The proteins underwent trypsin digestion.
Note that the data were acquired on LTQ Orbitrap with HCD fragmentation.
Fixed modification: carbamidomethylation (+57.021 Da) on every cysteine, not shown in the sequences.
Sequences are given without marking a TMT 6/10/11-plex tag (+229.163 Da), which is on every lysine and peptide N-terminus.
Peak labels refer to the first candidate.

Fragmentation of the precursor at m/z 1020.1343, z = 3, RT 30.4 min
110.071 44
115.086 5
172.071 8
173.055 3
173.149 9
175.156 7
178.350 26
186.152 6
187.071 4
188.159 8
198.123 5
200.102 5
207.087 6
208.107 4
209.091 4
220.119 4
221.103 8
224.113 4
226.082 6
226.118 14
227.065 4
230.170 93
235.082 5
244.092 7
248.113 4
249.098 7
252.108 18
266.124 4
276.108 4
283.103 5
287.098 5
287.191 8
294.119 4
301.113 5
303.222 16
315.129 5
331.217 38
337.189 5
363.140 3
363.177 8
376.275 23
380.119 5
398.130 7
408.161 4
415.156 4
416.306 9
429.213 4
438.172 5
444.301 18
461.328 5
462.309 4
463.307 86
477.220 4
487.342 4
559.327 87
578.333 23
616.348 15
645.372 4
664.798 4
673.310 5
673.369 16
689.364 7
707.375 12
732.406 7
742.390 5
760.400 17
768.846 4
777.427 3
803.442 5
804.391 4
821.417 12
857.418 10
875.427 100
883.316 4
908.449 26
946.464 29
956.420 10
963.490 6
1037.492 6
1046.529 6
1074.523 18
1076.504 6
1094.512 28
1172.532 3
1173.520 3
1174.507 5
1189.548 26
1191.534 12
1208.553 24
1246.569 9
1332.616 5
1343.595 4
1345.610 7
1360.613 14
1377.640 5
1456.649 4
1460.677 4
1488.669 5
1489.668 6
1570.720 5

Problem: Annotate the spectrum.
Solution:
| m/z | ion |
|---|---|
| 875.427 | b7 |
| 230.170 | whole tag |
| 559.327 | b3 |
| 463.307 | y2 |
| 110.071 | Imm-H |
| 331.217 | b1 |
| 946.464 | b8 |
| 1094.512 | y8 |
| 1189.548 | b10 |
| 908.449 | y6 |
| 1208.553 | y9 |
| 376.275 | y1 |
| 578.333 | y3 |
| 444.301 | b2 |
| 252.108 | internal-HN |
| 1074.523 | b9 |
| 760.400 | b6 |
| 303.222 | a1 |
| 673.369 | b5 |
| 616.348 | b4 |
| 1360.613 | b12 |
| 226.118 | internal-QP |
| 821.417 | y5 |
| 1191.534 | y9-NH3 |
| 707.375 | y4 |
| 857.418 | b7-H2O |
| 1246.569 | b11 |
| 416.306 | a2 |
| 363.177 | internal-PQH |
| 172.071 | internal-GN |
| 1345.610 | y10 |
| 244.092 | internal-QD |
| 732.406 | a6 |
| 689.364 | y4-H2O |
| 1076.504 | y8-H2O |
| 1037.492 | y7 |
| 1046.529 | a9 |
| 1489.668 | b13 isotope |
| 1488.669 | b13 |
| 673.310 | y10^2 |
| 742.390 | b6-H2O |
| 438.172 | internal-HNGE |
| 287.098 | internal-DGN |
| 1332.616 | a12 |
| 301.113 | internal-QDG |
| 315.129 | internal-DAQ |
| 1570.720 | y12 |
| 198.123 | internal-QP-CO |
| 200.102 | internal-AQ |
| 477.220 | internal-PQHN |
| 266.124 | internal-QH |
| 1343.595 | b12-NH3 |
| 415.156 | internal-QDGN |
| 645.372 | a5 |
| 664.798 | y10-NH3^2 |
| 224.113 | internal-HN-CO |
| 1460.677 | a13 |
| 804.391 | y5-NH3 |
| 1456.649 | y11-NH3 |
| 187.071 | internal-DA |
| 1172.532 | b10-NH3 |
| 173.055 | internal-N[+0.9840]G |

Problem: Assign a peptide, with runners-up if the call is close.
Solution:
1) TLN[+0.9840]GGSDAQDGNQPQHNGESNEDSK (prob. 0.99)